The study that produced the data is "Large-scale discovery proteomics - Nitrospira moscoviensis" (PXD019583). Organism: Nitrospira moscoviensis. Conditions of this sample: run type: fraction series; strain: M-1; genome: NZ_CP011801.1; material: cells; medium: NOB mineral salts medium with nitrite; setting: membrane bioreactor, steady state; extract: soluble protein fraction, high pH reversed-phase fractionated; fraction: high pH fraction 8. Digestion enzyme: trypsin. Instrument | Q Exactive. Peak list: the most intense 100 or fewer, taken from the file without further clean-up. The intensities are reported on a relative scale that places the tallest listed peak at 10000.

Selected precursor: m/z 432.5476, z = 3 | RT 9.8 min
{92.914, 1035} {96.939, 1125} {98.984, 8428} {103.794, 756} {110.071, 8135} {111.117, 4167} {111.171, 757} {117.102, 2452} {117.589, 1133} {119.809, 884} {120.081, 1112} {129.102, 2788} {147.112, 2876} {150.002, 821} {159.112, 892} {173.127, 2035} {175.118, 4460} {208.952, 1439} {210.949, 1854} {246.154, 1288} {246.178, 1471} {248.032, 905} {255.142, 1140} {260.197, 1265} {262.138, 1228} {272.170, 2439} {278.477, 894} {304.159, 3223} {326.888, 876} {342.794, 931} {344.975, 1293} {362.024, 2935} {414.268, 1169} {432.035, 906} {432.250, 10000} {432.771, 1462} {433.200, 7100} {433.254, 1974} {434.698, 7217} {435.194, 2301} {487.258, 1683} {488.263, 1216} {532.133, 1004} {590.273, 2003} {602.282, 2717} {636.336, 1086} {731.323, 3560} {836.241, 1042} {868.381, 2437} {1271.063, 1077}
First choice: VQTVHEDTNPR - 99%
Mods: none
Monoisotopic mass: 1294.6266 Da
Error: -4.3 ppm
Matched intensity: 31%
Cleavages seen: 6 of 10
Protein: Carbamoyltransferase (NITMOv2_0344, A0A0K2G849)
Location: 529-539
Protein's organism: Nitrospira moscoviensis
Observed mass: 1294.621 Da
Order taken from the database: V1-V4, T8-N9
Peak identities:
110.071: imm(H)
175.118: y1
255.142: y2-NH3
272.170: y2
434.698: y7++
487.258: y4
590.273: y10-NH3++
602.282: y5
731.323: y6
868.381: y7